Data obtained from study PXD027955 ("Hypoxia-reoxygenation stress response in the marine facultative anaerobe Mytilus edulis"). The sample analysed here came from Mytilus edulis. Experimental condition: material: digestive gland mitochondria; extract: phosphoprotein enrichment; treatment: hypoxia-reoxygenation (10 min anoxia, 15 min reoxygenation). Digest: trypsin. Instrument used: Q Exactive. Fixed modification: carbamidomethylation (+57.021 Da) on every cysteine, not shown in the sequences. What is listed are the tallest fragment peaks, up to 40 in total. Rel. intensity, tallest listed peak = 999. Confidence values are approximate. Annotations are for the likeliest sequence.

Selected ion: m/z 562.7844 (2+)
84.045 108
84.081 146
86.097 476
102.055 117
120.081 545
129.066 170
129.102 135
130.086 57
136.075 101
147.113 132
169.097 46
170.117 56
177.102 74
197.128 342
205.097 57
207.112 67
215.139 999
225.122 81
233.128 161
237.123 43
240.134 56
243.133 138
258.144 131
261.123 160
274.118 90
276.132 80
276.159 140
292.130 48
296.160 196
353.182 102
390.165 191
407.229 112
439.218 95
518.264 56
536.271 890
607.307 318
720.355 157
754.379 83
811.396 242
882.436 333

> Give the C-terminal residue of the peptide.
Lysine, written K.

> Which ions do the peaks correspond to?
147.113 y1 | 276.159 y2 | 439.218 y3 | 536.271 y4 | 607.307 y5 | 754.379 y6 | 811.396 y7 | 882.436 y8 | 243.133 b2 | 518.264 b5 | 129.102 y1-H2O | 130.086 y1-NH3 | 258.144 y2-H2O | 225.122 b2-H2O | 296.160 b3-H2O | 353.182 b4-H2O | 102.055 a1 | 215.139 a2 | 129.066 internal-AG | 169.097 internal-AP | 177.102 internal-GF-CO | 205.097 internal-GF | 233.128 internal-PY-CO | 261.123 internal-PY | 276.132 internal-AGF | 390.165 internal-PYE | 84.045 immonium E-H2O | 84.081 immonium K-NH3 | 86.097 immonium L/I | 120.081 immonium F | 136.075 immonium Y

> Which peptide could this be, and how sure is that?
  EIAGFAPYEK: 99%

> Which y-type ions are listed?
y1, y2, y3, y4, y5, y6, y7 and y8.